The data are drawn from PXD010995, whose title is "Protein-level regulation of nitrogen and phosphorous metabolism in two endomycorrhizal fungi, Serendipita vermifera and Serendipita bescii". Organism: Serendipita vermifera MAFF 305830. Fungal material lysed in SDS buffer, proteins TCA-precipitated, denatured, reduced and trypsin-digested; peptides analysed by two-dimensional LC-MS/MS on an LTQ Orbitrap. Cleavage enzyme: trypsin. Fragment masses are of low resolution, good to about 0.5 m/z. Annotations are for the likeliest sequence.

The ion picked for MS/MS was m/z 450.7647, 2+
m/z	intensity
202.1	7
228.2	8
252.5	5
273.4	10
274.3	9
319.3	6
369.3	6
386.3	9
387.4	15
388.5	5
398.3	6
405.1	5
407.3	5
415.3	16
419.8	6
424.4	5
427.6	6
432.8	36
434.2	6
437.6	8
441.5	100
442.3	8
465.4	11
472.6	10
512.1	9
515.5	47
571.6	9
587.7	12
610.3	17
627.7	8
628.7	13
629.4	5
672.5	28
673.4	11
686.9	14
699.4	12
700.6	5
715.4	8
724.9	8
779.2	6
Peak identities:
387.4,y3
515.5,y5
628.7,y6
699.4,y7
407.3,y8 2+
202.1,b2
273.4,b3
386.3,b4
388.5,y3 13C
700.6,y7 13C
Best match: SNALGALVR (confidence 98%)
Formula: C38H69N13O12 | Calculated mass: 899.5189 Da | Precursor error: -4.5 ppm | Share of listed intensity explained: 24% | Backbone bonds with an ion: 5 of 8 | Protein match: Ferritin-like domain-containing protein (M408DRAFT_220890, A0A0C2X7E6) | Location: 307-315 | Observed mass: 899.515 Da | Residues whose order the peaks leave open: G5-A6, L7-R9